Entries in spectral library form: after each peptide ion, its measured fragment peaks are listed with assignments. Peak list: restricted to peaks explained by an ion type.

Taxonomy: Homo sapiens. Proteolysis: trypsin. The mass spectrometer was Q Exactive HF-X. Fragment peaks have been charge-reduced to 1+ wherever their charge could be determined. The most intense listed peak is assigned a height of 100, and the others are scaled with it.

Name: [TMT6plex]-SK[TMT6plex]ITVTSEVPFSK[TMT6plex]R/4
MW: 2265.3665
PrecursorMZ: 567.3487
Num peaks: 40
102.055 4 imm E
173.129 3 int(TV-CO)
175.119 13 y1
201.124 2 int(TV)
217.134 4 int(PF-CO)
230.171 23 cleaved tag
245.129 2 int(PF)
266.693 2 y2 2+
317.203 3 b1
602.384 4 y3-NH3
619.410 2 y3
646.467 8 a2
674.462 8 b2
749.452 3 y4-NH3
759.551 10 a3
787.546 8 b3
846.506 19 y5-NH3
860.600 5 a4
863.532 31 y5
870.583 2 b4-H2O
888.594 22 b4
945.578 2 y6-NH3
959.668 6 a5
962.601 30 y6
987.663 13 b5
1070.700 4 b6-H2O
1088.711 14 b6
1147.748 4 a7
1157.733 13 b7-H2O
1175.743 15 b7
1178.677 6 y8
1276.791 12 a8
1279.722 10 y9
1286.776 10 b8-H2O
1304.786 39 b8
1378.793 5 y10
1403.855 7 b9
1479.839 8 y11
1592.922 3 y12
2266.380 100 precursor
Match probability: 0.99